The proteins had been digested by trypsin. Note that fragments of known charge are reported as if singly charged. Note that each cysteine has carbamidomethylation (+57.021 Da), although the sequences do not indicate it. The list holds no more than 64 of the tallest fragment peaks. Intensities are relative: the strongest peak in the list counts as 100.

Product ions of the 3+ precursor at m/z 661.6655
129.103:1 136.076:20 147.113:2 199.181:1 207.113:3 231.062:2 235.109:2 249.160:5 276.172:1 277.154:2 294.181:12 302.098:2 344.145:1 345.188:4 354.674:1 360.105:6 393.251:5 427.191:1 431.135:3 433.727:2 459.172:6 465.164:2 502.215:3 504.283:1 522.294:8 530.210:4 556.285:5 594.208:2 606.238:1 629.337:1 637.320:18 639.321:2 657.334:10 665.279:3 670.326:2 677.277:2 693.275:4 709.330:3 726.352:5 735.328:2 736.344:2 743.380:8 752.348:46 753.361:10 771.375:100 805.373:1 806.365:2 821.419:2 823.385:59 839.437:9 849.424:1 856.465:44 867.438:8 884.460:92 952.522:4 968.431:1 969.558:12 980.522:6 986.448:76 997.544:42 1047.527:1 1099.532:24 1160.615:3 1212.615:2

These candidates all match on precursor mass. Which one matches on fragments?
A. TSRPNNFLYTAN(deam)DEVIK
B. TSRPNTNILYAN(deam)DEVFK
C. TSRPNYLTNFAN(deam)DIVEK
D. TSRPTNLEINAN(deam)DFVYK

B fits best. b and y ions matched to peaks: 6 for A, 17 for B, 5 for C and 4 for D.

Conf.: secure, 99%
Assigned peaks: 771.375 is b7 | 884.460 is b8 | 986.448 is y8 | 823.385 is y7 | 752.348 is y6 | 856.465 is a8 | 997.544 is b9 | 1099.532 is y9 | 136.076 is Y immonium | 637.320 is y5 | 294.181 is y2 | 657.334 is b6 | 753.361 is b7-H2O | 867.438 is b8-NH3 | 522.294 is y4 | 743.380 is a7 | 360.105 is internal-N(deam)DE | 980.522 is b9-NH3 | 459.172 is internal-N(deam)DEV | 393.251 is y3 | 556.285 is b5 | 345.188 is b3 | 207.113 is internal-YA-CO | 1160.615 is b10 | 147.113 is y1 | 277.154 is y2-NH3 | 639.321 is b6-H2O | 235.109 is internal-YA | 231.062 is internal-N(deam)D | 302.098 is internal-AN(deam)D | 806.365 is y7-NH3 | 1212.615 is y10 | 433.727 is b8-H2O++ | 465.164 is internal-YAN(deam)D | 504.283 is y4-H2O | 344.145 is internal-DEV | 129.103 is y1-H2O | 276.172 is y2-H2O | 427.191 is internal-PNTN | 805.373 is y7-H2O | 629.337 is a6 | 968.431 is y8-H2O